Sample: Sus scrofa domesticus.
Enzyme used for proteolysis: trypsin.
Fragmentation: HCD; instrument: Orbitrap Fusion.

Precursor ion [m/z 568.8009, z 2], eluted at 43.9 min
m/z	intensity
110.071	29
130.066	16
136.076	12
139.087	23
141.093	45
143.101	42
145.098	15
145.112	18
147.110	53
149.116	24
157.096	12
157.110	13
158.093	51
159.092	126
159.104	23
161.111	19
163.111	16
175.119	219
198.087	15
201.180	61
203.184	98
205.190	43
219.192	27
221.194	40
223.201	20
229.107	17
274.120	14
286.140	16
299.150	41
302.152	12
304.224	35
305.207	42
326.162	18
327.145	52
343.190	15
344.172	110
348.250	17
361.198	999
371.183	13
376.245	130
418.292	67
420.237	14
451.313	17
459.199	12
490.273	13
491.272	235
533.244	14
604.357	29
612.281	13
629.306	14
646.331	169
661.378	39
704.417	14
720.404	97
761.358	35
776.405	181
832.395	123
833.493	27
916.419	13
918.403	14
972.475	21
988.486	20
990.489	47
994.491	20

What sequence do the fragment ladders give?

Precursor neutral mass is 1135.587 Da (m/z 568.8009, charge state 2+).

We read the y series from the C-terminus, starting from water plus a proton (19.018):
y1 175.119: +156.101 = R
y2 361.198: +186.079 = W
y4 533.244: +172.046 = tentatively D + G, order unknown
y5 646.331: +113.087 = L/I
y6 761.358: +115.027 = D
Subtract the last y ion from the whole peptide (MH+): 375.24 = A with the terminal +304.21

The b ladder begins at 1.007 (a proton) and is read from the N-terminus:
b1 376.245: +375.238 = A with the terminal +304.21
b2 491.272: +115.027 = D
b3 604.357: +113.085 = L/I
b4 661.378: +57.021 = G
b5 776.405: +115.027 = D
Subtract the last b ion from the whole peptide (MH+, less water): 342.18 = tentatively R + W, order unknown

Peptide matched to the spectrum: (itraq8)-ADLGDWR, computed mass 1135.593 Da. The masses do not tell L from I, so that choice is not read from the ladders.

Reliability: confident
Assignments: 175.12 -> y(1) | 361.20 -> y(2) | 533.24 -> y(4) | 646.33 -> y(5) | 761.36 -> y(6) | 376.25 -> b(1) | 491.27 -> b(2) | 604.36 -> b(3) | 661.38 -> b(4) | 776.41 -> b(5) | 158.09 -> y(1)-NH3 | 344.17 -> y(2)-NH3 | 459.20 -> y(3)-NH3 | 629.31 -> y(5)-NH3 | 348.25 -> a(1) | 286.14 -> internal-DLG | 159.09 -> imm. W